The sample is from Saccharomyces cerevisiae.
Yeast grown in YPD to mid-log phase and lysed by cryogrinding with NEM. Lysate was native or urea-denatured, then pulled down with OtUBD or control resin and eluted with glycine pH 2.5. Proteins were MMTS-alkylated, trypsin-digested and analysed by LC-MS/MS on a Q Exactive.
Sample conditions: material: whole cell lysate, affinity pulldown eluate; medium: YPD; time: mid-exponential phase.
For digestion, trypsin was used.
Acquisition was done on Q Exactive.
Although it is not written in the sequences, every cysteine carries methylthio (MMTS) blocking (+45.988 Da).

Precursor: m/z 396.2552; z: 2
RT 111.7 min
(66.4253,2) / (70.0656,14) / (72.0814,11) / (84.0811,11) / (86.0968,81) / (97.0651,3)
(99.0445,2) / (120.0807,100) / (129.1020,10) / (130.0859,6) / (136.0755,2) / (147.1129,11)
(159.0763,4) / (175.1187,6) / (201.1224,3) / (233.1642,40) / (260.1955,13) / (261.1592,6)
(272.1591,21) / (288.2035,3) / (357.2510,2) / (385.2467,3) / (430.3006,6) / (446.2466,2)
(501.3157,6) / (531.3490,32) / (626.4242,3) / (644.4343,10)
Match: FLTGLLK
Certainty: 99%
Modifications: none | Calculated monoisotopic mass: 790.4953 Da | Matched intensity: 86% | Bonds covered: 5 of 6 | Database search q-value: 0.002 | Organism: Saccharomyces cerevisiae | Observed mass: 790.496 Da
Peak assignments:
immonium K-NH3	84.0811
immonium L/I	86.0968
immonium F	120.0807
y1-H2O	129.1020
y1-NH3	130.0859
y1	147.1129
internal TG	159.0763
a2	233.1642
y2	260.1955
b2	261.1592
internal LTG	272.1591
internal LTGL	385.2467
y4	430.3006
y5	531.3490
y6-H2O	626.4242
y6	644.4343